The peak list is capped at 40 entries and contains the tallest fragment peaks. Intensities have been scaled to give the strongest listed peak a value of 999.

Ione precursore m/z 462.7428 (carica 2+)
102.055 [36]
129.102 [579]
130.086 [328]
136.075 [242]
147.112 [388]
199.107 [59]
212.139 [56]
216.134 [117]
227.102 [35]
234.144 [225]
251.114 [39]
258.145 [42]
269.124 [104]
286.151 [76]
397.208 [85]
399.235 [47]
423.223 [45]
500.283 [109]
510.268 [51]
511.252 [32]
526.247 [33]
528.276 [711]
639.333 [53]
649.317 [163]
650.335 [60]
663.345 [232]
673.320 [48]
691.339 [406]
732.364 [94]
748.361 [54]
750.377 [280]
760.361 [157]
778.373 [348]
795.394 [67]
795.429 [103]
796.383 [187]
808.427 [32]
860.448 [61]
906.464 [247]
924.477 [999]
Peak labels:
a_1+	102.055
y_1-H2O+	129.102
y_1-NH3+	130.086
imm Y	136.075
y_1+	147.112
y_2-H2O+	216.134
y_2+	234.144
b_2-NH3+	269.124
b_2+	286.151
y_3+	397.208
b_3+	399.235
a_4+	500.283
b_4-H2O+	510.268
b_4-NH3+	511.252
y_4+	526.247
b_4+	528.276
y_5+	639.333
a_5+	663.345
b_5+	691.339
a_6+	750.377
b_6-H2O+	760.361
b_6+	778.373
y_6+	795.429
precursor+	924.477
Candidate: ERIEYSK
Match confidence: near certain, 99%
Chemical formula: C40H65N11O14
Calculated mass: 923.4712 Da
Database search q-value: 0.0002
Order not fixed by the main ion series: none

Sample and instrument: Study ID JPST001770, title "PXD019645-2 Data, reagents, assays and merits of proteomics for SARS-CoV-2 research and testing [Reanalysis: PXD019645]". Proteolysis: trypsin. Instrument of acquisition: Orbitrap Fusion Lumos.